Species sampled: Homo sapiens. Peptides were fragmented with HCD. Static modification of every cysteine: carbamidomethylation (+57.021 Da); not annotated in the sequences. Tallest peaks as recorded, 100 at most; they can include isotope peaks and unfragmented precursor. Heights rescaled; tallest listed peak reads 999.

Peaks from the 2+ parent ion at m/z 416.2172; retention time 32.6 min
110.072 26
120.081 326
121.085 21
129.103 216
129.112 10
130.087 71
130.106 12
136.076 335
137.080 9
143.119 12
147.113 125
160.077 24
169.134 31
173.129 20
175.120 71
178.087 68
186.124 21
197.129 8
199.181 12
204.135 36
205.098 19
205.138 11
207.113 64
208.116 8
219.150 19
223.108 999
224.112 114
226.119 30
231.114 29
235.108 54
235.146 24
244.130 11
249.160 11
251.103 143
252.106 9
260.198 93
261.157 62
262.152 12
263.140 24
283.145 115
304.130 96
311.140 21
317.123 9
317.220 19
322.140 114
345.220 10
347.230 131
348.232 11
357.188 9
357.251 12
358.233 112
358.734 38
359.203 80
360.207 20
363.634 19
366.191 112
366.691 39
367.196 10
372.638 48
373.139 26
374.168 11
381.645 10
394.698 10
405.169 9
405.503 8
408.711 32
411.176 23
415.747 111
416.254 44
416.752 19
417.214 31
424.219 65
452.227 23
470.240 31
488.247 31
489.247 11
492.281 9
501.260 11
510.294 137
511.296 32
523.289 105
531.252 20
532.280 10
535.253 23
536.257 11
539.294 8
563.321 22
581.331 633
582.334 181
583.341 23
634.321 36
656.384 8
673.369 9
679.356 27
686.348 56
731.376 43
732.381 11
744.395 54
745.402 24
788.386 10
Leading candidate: SYAYSLK (prob. 99%)
Molecular formula: C39H58N8O12
Theoretical neutral mass: 830.4174 Da
Precursor error: +2.9 ppm
Bond coverage: 6 of 6
Source protein: Endoplasmic reticulum chaperone BiP (HSPA5, P11021)
Observed mass: 830.420 Da
Peak annotations:
a2 223.108
y5 581.331
immonium Y 136.076
y1-H2O 129.103
y5 iso1 582.334
b2 251.103
y4 510.294
y3 347.230
y1 147.113
b3 322.140
a2 iso1 224.112
b3-H2O 304.130
y2 260.198
y1-NH3 130.087
int YA-CO 207.113
y6 744.395
int YA 235.108
y4 iso1 511.296
y6 iso1 745.402
y5 iso2 583.341
y5-H2O 563.321
y1-H2O iso1 130.106
y3 iso1 348.232
y4-H2O 492.281
immonium Y iso1 137.080
b2 iso1 252.106
int YA-CO iso1 208.116